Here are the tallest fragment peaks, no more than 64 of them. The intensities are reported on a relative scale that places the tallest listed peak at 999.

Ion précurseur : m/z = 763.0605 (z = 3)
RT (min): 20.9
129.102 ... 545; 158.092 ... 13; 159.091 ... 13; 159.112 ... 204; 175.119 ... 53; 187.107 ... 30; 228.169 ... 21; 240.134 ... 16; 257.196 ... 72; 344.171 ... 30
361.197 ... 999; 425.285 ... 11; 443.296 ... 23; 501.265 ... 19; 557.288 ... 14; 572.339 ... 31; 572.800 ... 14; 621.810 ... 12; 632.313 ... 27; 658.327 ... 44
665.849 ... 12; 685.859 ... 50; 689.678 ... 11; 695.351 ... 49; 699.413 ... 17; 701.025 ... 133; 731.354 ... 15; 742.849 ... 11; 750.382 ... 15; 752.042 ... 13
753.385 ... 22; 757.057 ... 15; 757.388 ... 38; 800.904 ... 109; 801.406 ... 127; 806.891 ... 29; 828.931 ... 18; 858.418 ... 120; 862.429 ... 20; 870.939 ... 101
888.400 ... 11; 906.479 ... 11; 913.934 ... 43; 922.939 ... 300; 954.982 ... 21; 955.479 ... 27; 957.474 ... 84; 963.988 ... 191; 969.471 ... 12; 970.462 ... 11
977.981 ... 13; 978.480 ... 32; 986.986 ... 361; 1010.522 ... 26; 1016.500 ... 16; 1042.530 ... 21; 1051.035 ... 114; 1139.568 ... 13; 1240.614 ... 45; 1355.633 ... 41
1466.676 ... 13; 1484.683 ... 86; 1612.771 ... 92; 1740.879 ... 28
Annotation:
ion	m/z
y1 +R	175.12
y2 +W	361.20
y5 +VGD	632.31
y8 +PVE	957.47
y9^2 +R	557.29
y10^2 +E	621.81
y11^2 +K	685.86
y12^2 +E	750.38
y13^2 +T	800.90
y14^2 +D	858.42
y15^2 +E	922.94
y16^2 +K	986.99
y16^3	658.33
y17^2 +K	1051.04
y17^3	701.03
b2 +SV	187.11
b4 +KK	443.30
b5 +E	572.34
b11^2	665.85
b16^2	906.48
b17^2 +D	963.99
y1-NH3	158.09
y2-NH3	344.17
y15-H2O^2	913.93
y16-H2O^2	977.98
y16-NH3^2	978.48
b4-H2O	425.29
b17-H2O^2	954.98
b17-NH3^2	955.48
a2	159.11
precursor-H2O^3	757.06
precursor-NH3^3	757.39
VK internal	228.17
KK internal	257.20
KKED internal	501.27
immonium W	159.09
y13^2 iso1	801.41
Best candidate: SVKKEDTEKERPVEVGDWR (99%)
Theoretical neutral mass: 2286.1604 Da
Precursor error: -0.3 ppm
Matched intensity: 73%
Bonds covered: 14 of 18
Taxon: Homo sapiens
Stretches of unproven order: S1-V2, P12-E14, V15-G16

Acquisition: This sample is of Homo sapiens origin. Sample details: clinical group: histologically normal; time: fetal; material: heart; extract: basic reversed-phase peptide fractionation; method: basic reversed-phase fractionation, LTQ Orbitrap Elite; fraction: 06. The proteins were cleaved with trypsin. Acquired with HCD fragmentation.